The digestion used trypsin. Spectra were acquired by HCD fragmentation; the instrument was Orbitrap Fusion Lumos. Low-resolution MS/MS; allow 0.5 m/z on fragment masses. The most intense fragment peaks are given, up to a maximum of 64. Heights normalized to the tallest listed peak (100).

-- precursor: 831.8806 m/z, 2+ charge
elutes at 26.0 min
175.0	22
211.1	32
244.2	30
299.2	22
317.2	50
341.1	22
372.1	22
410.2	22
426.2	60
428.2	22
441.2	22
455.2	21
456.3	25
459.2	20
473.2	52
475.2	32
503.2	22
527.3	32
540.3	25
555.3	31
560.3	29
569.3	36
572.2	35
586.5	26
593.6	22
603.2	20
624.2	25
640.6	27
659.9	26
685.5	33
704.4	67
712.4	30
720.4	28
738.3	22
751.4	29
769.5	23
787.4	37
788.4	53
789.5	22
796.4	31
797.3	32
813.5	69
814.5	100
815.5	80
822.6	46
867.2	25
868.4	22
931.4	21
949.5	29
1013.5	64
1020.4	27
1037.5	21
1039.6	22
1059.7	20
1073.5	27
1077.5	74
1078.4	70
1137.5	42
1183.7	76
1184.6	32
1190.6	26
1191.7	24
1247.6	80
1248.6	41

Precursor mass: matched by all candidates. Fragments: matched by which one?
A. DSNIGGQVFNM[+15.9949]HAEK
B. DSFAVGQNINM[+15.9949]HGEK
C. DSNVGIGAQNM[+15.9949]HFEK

It is C, DSNVGIGAQNM[+15.9949]HFEK. b and y ions matched to peaks: 2 for A, 1 for B and 11 for C.

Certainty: very strong
Fragment annotation:
  1247.6 y11
  1077.5 y9
  473.2 b5
  317.2 b3
  822.6 precursor-H2O++
  1248.6 y11 M+1
  569.3 b6-NH3
  475.2 y7++
  949.5 y7
  560.3 y4
  1020.4 y8
  1190.6 y10
  586.5 b6
  624.2 y11++
  456.3 b5-NH3
  1191.7 y10 M+1
  175.0 a2
  299.2 b3-H2O
  455.2 b5-H2O
  931.4 y7-H2O